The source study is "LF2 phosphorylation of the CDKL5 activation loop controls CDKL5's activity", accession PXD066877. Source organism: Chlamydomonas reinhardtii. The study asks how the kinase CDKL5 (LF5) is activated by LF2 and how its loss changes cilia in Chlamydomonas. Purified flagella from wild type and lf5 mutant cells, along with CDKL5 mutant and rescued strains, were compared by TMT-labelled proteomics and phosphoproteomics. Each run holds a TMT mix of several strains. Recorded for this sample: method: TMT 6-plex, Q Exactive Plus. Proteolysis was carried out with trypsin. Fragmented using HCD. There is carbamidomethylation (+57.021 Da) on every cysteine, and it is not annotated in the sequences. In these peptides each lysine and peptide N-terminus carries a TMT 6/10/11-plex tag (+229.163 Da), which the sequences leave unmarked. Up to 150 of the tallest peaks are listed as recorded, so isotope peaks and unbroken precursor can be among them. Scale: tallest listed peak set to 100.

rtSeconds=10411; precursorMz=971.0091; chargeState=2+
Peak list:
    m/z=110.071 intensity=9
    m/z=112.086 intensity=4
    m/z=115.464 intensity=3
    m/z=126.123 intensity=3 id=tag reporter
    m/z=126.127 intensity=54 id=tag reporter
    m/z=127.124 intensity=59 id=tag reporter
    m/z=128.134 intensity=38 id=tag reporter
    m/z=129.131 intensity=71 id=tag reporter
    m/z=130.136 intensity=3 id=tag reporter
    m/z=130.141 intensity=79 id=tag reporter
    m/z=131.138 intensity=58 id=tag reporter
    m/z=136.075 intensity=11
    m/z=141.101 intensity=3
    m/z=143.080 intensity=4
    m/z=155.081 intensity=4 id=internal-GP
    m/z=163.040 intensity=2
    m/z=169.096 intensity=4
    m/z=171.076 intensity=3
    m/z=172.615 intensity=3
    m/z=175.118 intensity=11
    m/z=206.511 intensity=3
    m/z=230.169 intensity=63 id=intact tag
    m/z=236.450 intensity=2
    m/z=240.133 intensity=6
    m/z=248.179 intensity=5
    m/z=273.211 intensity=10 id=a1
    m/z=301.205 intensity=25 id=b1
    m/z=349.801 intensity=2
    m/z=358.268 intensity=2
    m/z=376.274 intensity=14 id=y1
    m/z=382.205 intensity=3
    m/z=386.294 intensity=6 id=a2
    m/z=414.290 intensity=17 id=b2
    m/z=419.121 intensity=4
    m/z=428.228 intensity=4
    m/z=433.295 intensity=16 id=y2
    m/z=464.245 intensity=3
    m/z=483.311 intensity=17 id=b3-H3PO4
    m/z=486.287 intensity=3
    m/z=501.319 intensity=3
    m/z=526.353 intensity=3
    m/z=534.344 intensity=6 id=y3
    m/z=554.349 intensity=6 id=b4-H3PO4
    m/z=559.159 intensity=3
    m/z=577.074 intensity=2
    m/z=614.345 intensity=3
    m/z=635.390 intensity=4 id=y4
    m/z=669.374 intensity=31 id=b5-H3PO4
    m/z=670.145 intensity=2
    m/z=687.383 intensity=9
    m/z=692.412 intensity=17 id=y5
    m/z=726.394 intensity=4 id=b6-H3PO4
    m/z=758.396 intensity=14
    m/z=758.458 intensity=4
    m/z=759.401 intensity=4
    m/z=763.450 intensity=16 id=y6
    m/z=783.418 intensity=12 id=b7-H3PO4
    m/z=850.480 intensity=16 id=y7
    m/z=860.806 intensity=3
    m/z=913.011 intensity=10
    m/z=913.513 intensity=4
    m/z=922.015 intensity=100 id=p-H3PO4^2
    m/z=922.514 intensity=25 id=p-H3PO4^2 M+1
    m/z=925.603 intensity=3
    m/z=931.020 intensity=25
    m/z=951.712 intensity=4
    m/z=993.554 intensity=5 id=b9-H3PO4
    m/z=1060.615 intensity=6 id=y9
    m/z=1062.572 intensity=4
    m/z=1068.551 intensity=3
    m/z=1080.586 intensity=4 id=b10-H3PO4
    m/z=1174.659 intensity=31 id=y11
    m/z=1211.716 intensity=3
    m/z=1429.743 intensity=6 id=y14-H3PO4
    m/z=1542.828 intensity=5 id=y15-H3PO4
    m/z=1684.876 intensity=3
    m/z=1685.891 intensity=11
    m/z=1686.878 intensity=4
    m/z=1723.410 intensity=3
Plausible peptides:
* AIS[Phospho]ADGGPLSAGTTGK - confident
Mods: phosphorylation on S3
Molecular formula: C74[13C]8H140N19[15N]2O30P
Theoretical neutral mass: 1940.0022 Da
Mass error: +0.8 ppm
Cleavages seen: 11 of 15
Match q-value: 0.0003
Source protein: Uncharacterized protein (CHLRE_03g156700v5, A0A2K3DW27)
Protein positions: 1460-1475
Stretches of unproven order: S3-D5, P8-L9